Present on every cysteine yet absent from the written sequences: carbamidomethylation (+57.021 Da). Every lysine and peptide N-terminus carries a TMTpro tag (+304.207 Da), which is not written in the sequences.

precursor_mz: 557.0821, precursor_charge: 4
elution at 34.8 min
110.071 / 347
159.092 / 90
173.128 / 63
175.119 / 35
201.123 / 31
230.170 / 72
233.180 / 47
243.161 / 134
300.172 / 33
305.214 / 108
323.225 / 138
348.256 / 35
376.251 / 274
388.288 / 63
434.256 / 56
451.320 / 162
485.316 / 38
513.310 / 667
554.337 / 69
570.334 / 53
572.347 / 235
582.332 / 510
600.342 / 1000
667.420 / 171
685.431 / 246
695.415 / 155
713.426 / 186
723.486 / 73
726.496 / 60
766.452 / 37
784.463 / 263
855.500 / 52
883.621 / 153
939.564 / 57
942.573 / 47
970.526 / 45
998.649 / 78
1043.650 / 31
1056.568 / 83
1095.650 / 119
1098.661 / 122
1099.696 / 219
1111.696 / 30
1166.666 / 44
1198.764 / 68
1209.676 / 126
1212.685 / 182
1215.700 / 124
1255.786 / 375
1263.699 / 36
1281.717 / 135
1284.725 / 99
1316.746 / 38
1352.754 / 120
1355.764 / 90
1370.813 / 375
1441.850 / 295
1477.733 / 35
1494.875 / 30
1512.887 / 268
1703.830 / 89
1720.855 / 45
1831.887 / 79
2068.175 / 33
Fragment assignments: 451.32: y1, 883.62: y2, 998.65: y3, 1099.70: y4, 1198.76: y5, 1255.79: y6, 1370.81: y7, 1441.85: y8, 1512.89: y9, 376.25: b1, 513.31: b2, 600.34: b3, 713.43: b4, 784.46: b5, 855.50: b6, 970.53: b7, 1494.88: y9-H2O, 582.33: b3-H2O, 695.42: b4-H2O, 766.45: b5-H2O, 348.26: a1, 485.32: a2, 572.35: a3, 685.43: a4, 173.13: int(SI-CO), 201.12: int(SI), 110.07: imm. H, 305.21: tag ion
Suggested sequence: AHSIAAN[Deamidated]GVTDKK
Match probability: 0.99
Chemical formula: C79[13C]21H168N20[15N]6O29 | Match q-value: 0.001 | Protein: Very long chain fatty acid elongase 2 (Elovl2, D4A612) | Taxon: Rattus norvegicus | Precursor neutral mass: 2224.299 Da | Order taken from the database: none

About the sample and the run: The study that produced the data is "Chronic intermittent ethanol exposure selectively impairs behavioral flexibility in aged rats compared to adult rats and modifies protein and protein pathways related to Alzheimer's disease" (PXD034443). Organism: Rattus norvegicus. Conditions of this sample: material: hippocampus; time: aged (70 weeks old at start); tmt mix: ethanol gavage and water gavage rats; fraction: 17. Proteins were proteolysed with trypsin. Mass spectrometer used: Q Exactive HF.